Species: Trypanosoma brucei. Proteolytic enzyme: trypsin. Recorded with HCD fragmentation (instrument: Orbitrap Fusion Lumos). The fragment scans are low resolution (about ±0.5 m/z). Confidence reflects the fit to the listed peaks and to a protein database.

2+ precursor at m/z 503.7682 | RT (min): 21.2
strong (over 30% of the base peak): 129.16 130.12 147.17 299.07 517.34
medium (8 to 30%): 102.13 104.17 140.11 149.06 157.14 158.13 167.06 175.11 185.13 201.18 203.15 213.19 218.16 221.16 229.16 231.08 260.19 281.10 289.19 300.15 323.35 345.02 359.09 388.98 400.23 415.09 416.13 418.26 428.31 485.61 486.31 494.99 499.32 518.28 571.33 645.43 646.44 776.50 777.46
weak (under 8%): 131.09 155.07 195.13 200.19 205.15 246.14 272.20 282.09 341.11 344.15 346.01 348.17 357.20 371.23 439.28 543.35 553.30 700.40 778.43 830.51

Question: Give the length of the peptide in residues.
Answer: Length: 9 residues.

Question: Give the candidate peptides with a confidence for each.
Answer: {"ETMKVEAAK": 0.99}

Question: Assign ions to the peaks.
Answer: [(102.13, "a1"), (104.17, "imm. M"), (129.16, "y1-H2O"), (147.17, "y1"), (200.19, "y2-H2O"), (201.18, "y2-NH3"), (203.15, "a2"), (213.19, "b2-H2O"), (218.16, "y2"), (231.08, "b2"), (272.20, "y3-NH3"), (289.19, "y3"), (323.35, "y6++"), (344.15, "b3-H2O"), (388.98, "y7++"), (400.23, "y4-H2O"), (418.26, "y4"), (439.28, "y8++"), (494.99, "precursor-H2O++"), (499.32, "y5-H2O"), (517.34, "y5"), (518.28, "y5 13C"), (571.33, "b5-H2O"), (645.43, "y6"), (646.44, "y6 13C"), (700.40, "b6-H2O"), (776.50, "y7"), (777.46, "y7 13C")]

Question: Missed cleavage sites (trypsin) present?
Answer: 1, namely after K4.

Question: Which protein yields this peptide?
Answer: thioredoxin-dependent peroxiredoxin (Tb08.26N11.460, D6XKT6), residues 211 to 219.

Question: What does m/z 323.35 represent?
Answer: m/z 323.35 is due to y6++, that is, the last 6 residues (KVEAAK), charge 2+.

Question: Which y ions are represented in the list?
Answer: y1, y2, y3, y4, y5, y6, y7 and y8.